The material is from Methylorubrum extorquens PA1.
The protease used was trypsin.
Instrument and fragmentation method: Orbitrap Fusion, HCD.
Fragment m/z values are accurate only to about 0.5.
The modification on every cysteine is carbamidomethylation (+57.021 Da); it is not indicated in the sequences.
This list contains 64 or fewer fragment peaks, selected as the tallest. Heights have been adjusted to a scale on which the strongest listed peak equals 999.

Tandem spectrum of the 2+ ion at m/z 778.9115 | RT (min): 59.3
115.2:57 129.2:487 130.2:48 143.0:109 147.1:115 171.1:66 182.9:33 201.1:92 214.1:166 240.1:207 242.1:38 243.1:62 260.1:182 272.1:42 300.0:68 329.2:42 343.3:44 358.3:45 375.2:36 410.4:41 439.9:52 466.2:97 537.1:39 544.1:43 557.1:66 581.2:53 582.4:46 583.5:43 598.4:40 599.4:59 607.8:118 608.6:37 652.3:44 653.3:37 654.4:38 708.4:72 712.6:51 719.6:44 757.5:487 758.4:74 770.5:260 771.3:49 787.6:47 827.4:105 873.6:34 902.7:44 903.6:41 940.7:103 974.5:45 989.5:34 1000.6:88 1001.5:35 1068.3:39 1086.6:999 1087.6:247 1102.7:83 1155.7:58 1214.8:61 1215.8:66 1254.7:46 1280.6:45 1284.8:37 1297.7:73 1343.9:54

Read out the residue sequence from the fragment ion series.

Charge 2+ and m/z 778.9115 put the neutral mass of the precursor at 1555.808 Da.

y fragments, read from the C-terminus, starting with one water and one proton (19.018):
y1 147.1: +128.1 = K/Q
y2 260.1: +113.0 = L/I
y3 375.2: +115.1 = D
y ion 787.6: +412.4 = an unassigned stretch
y ion 902.7: +115.1 = D
y ion 989.5: +86.8 = S
y ion 1086.6: +97.1 = P
y ion 1214.8: +128.2 = K/Q
y ion 1343.9: +129.1 = E
Going from the last y ion to the whole peptide (MH+): 212.9 = a gap that may be G + R, or N + V (this step gives no order)

b series (read from the N-terminus; start 1.007, a proton):
b ion 143.0: +142.0 = tentatively A + A
b ion 214.1: +71.1 = A
b ion 343.3: +129.2 = E
b ion 940.7: +597.4 = an unassigned stretch
b ion 1297.7: +357.0 = an unassigned stretch
Last b -> MH+ - H2O (whole peptide): 241.1 = a gap that may be K/Q + L/I (this step gives no order)

Joining the ladders at b 940.7 and y 787.6: 170.5 = a gap that may be A + V, or G + L/I (this step gives no order)
Joining the ladders at b 940.7 and y 375.2: 241.9 = a gap that may be E + L/I, or K/Q + N (this step gives no order)

Sequence with mass gaps: {142.0}AE(K/Q)PSD{170.5}{241.9}DL(K/Q). Any L could be I.

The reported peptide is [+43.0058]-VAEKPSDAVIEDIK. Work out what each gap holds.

[+43.0058]-V weighs 142.074, for the gap of 142.0.
AV weighs 170.106, for the gap of 170.5.
IE weighs 242.127, for the gap of 241.9.
Total: 1555.809 Da calculated, 1555.808 Da from the precursor.

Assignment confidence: 0.90
Ions assigned: a1 at 115.2, y1-H2O at 129.2, b1 at 143.0, y1 at 147.1, b2 at 214.1, y2-H2O at 242.1, y2-NH3 at 243.1, y2 at 260.1, b3 at 343.3, y3-NH3 at 358.3, y3 at 375.2, y11^2+ at 607.8, y7 at 787.6, y8 at 902.7, b9 at 940.7, y9 at 989.5, y10 at 1086.6, y10 isotope at 1087.6, y11 at 1214.8, b12-NH3 at 1280.6, b12 at 1297.7, y12 at 1343.9